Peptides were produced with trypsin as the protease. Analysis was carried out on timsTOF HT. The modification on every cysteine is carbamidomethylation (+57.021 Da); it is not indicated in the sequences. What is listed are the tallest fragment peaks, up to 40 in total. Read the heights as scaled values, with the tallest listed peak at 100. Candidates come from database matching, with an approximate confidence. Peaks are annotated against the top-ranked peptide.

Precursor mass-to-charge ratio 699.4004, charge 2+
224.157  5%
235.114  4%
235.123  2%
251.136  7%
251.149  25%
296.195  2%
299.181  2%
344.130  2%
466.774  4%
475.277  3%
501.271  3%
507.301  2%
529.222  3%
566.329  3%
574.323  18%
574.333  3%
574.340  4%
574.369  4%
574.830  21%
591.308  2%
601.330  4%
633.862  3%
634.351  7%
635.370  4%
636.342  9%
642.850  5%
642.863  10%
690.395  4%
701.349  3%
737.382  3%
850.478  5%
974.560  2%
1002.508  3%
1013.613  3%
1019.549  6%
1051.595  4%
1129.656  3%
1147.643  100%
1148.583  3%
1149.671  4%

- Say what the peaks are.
  507.301  y4
636.342  y5
737.382  y6
850.478  y7
475.277  y8²⁺
1147.643  y10
574.323  y10²⁺
251.149  b2
690.395  precursor-H2O²⁺

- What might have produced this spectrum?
  IHPTVITEGFRK
Match confidence: 99%